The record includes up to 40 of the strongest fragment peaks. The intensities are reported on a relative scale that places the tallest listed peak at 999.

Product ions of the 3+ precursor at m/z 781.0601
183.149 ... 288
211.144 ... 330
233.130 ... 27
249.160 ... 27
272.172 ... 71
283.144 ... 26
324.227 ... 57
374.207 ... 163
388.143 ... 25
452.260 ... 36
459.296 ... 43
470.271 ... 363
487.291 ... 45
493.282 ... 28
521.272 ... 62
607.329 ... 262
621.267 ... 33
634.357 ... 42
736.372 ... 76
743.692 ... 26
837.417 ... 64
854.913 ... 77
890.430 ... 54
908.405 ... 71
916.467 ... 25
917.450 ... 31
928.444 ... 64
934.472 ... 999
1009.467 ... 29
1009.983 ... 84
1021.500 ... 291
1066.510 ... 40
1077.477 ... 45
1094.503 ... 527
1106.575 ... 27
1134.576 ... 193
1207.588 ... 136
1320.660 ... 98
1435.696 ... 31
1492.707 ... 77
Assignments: a2 (183.149), b2 (211.144), y2 (272.172), b3 (324.227), internal-PIY (374.207), internal-SQGD (388.143), y4-H2O (452.260), a4 (459.296), y4 (470.271), b4 (487.291), internal-PIYF (521.272), y5 (607.329), b5 (634.357), y6 (736.372), y7 (837.417), y8-H2O (916.467), y8-NH3 (917.450), y8 (934.472), y17^2 (1009.467), b9 (1021.500), y9-NH3 (1077.477), y9 (1094.503), b10 (1134.576), y10 (1207.588), y11 (1320.660), y12 (1435.696), y13 (1492.707)
Assignment: IPIYFSQGDLLC(+57.02)PTEHPTPR
Match confidence: secure
Modifications: carbamidomethylation on C12 | Monoisotopic mass: 2340.1573 Da | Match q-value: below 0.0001 | Order not fixed by the main ion series: I1-P2, S6-Q7, P17-T18, P19-R20

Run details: Sample organism: Sordaria macrospora. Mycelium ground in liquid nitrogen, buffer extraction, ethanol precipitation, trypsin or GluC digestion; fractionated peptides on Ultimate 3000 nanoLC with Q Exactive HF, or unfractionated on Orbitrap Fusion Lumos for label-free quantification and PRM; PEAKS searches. Recorded for this sample: strain: R19027 (wild type); genotype: wild type; genome: PRJNA391581; material: mycelium; time: 7 days; medium: BMM liquid medium; method: trypsin digestion, pH 8. The protease here was trypsin.